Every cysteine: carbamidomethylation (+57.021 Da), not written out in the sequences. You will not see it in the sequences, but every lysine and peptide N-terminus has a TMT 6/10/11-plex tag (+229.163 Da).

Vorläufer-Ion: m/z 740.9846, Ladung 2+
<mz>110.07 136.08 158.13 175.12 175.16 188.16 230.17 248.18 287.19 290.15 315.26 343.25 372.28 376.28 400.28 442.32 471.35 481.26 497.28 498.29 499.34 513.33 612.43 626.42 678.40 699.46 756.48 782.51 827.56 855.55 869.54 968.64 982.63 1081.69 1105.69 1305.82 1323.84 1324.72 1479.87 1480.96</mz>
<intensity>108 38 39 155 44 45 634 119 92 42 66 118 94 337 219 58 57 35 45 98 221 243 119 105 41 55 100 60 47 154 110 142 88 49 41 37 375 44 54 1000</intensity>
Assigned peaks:
H immonium 110.07
intact tag 230.17
b1 287.19
a2 372.28
y1 376.28
b2 400.28
a3 471.35
b3 499.34
y2 513.33
b4 612.43
y3 626.42
b5 699.46
b6 756.48
y5 782.51
a7 827.56
b7 855.55
y6 869.54
b8 968.64
y7 982.63
y8 1081.69
b9 1105.69
precursor 1480.96
Peptide: GLVLSGVLHK
Reliability: near certain, 99%
Not ruled out: nothing close
Modified residues: only the fixed ones
Chemical formula: C63[13C]8H123N15[15N]2O16
Explained intensity: 74%
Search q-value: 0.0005
Species: Homo sapiens
Neutral mass: 1479.955 Da
Residues the ladder does not order: none

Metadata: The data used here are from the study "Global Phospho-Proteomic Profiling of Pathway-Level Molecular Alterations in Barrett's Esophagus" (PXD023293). Organism: Homo sapiens. Biopsies lysed in 8 M urea, homogenized, reduced/alkylated, trypsin digested, TMT-11plex labelled and pooled; offline reverse-phase fractionation (discovery cohort); TiO2 phosphopeptide enrichment; Easy nLC 1200 nanoflow LC on Q Exactive HF-X, HCD; MaxQuant search. Recorded for this sample: material: esophageal biopsy; multiplexed: Barrett's esophagus, paired adjacent normal and non-Barrett's control biopsies. enzyme=trypsin. The measurements were made on Q Exactive HF-X. Fragments with a clear isotope pattern were recalculated as singly charged ions.